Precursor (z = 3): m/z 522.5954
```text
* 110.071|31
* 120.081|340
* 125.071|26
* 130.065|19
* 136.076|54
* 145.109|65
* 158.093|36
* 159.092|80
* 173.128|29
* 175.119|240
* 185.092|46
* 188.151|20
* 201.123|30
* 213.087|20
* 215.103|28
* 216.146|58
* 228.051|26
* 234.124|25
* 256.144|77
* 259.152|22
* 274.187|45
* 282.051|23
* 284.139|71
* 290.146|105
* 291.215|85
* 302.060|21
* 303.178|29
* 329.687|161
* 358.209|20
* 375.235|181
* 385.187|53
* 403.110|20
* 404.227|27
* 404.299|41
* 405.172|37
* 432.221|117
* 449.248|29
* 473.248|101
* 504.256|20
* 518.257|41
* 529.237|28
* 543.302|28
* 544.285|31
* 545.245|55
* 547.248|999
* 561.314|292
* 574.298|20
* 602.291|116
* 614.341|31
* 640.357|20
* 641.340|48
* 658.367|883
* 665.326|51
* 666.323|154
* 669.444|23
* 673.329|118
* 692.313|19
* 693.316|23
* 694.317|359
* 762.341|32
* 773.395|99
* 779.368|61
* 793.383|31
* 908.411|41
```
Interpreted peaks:
| m/z | ion |
|---|---|
| 120.081 | imm F |
| 145.109 | intact tag |
| 158.093 | y1-NH3+ |
| 159.092 | imm W |
| 173.128 | TV-CO internal |
| 175.119 | y1+ |
| 185.092 | DP-CO internal |
| 188.151 | a1+ |
| 201.123 | TV internal |
| 213.087 | DP internal |
| 215.103 | VD internal |
| 216.146 | b1+ |
| 256.144 | PW-CO internal |
| 274.187 | y2+ |
| 284.139 | PW internal |
| 303.178 | b2+ |
| 329.687 | y5++ |
| 358.209 | y3-NH3+ |
| 375.235 | y3+ |
| 385.187 | PWT internal |
| 404.227 | a3+ |
| 432.221 | b3+ |
| 529.237 | b4-H2O+ |
| 543.302 | y4-H2O+ |
| 544.285 | y4-NH3+ |
| 547.248 | b4+ |
| 561.314 | y4+ |
| 640.357 | y5-H2O+ |
| 641.340 | y5-NH3+ |
| 658.367 | y5+ |
| 666.323 | a5+ |
| 694.317 | b5+ |
| 773.395 | y6+ |
| 793.383 | b6+ |
| 908.411 | b7+ |
Peptide call: (+144.10)-ASEDFVDPWTVR (confidence 99%)
Error: +0.0 ppm; Explained intensity: 79%; Cleavages seen: 11 of 11; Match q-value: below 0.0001; Organism: Mus musculus; Order not fixed by the main ion series: none

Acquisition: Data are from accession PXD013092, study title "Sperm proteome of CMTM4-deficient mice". Sample: Mus musculus. Sample conditions: material: sperm; itraq mix: Cmtm4 knockout and wild type. Proteins were digested with trypsin. Data acquired on Q Exactive.